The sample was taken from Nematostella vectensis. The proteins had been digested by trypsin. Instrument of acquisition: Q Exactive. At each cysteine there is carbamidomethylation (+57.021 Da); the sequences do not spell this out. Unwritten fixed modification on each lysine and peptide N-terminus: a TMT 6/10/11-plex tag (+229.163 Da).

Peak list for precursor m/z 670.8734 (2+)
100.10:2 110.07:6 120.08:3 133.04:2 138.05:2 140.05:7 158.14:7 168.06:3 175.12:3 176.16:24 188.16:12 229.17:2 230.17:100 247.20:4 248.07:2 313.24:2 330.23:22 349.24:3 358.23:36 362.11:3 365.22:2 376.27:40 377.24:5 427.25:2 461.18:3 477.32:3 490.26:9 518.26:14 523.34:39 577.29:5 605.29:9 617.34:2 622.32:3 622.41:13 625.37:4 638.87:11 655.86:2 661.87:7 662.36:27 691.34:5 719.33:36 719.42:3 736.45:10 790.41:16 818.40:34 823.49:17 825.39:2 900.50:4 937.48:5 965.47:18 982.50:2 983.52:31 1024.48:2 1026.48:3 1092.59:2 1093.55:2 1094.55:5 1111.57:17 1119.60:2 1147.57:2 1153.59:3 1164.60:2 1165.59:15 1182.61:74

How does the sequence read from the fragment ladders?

From precursor m/z 670.8734 and charge 2+, the neutral mass comes to 1339.732 Da.

From a start of water plus a proton (19.018), the y ions read from the C-terminal end:
y1 376.27: +357.25 = K(+229.16)
y2 523.34: +147.07 = F
y3 622.41: +99.07 = V
y4 736.45: +114.04 = N
y5 823.49: +87.04 = S
y6 983.52: +160.03 = C(+57.02)
From: last y ion; to: whole peptide (MH+); difference: 357.22 = Q with the terminal +229.16

b ladder as read from the N-terminus, with a proton (1.007) as the base:
b1 358.23: +357.22 = Q with the terminal +229.16
b2 518.26: +160.03 = C(+57.02)
b3 605.29: +87.03 = S
b4 719.33: +114.04 = N
b5 818.40: +99.07 = V
b6 965.47: +147.07 = F
From the final b ion to the whole peptide (MH+ minus water): 357.26 = K(+229.16)

The match is QCSNVFK (calculated mass 1339.732 Da).

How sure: 99%
Identified fragments:
y_1	376.27
y_2	523.34
y_3	622.41
y_4	736.45
y_5	823.49
y_6	983.52
b_1	358.23
b_2	518.26
b_3	605.29
b_4	719.33
b_5	818.40
b_6	965.47
y_4-NH3	719.42
a_1	330.23
a_2	490.26
a_3	577.29
a_4	691.34
a_5	790.41
a_6	937.48
p-H2O++	661.87
p-NH3++	662.36
internal-CS	248.07
internal-CSN	362.11
internal-CSNV	461.18
Imm-F	120.08
Imm-C(cam)	133.04
tag ion	230.17